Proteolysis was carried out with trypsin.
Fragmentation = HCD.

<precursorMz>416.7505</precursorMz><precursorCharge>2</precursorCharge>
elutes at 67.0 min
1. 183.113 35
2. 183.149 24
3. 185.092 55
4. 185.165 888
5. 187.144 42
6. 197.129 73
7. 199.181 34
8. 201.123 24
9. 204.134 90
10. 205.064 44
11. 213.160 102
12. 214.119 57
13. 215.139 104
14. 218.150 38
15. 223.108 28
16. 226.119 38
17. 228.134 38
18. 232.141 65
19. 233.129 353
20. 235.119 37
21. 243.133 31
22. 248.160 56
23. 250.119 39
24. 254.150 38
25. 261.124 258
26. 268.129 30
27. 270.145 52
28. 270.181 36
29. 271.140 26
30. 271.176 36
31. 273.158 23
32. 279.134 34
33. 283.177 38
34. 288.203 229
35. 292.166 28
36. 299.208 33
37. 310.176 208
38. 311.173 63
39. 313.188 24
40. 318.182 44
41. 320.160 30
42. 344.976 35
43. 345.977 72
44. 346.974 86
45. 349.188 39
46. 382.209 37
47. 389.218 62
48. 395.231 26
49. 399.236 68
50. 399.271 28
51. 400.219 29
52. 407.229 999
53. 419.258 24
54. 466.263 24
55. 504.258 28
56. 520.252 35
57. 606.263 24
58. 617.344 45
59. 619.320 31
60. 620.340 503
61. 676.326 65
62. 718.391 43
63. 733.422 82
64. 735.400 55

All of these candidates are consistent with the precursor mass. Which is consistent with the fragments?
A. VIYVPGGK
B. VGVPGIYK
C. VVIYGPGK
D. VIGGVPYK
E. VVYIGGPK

D; VIGGVPYK. How many b and y ions does each candidate match? 4 for A, 2 for B, 2 for C, 6 for D and 1 for E.

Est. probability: 99%
What each peak is: 185.165 = a2; 197.129 = int(VP); 213.160 = b2; 214.119 = int(GGV); 228.134 = int(IGG); 233.129 = int(PY-CO); 254.150 = int(GVP); 261.124 = int(PY); 270.181 = b3; 292.166 = y2-H2O; 310.176 = y2; 311.173 = int(GGVP); 389.218 = y3-H2O; 407.229 = y3; 620.340 = y6; 733.422 = y7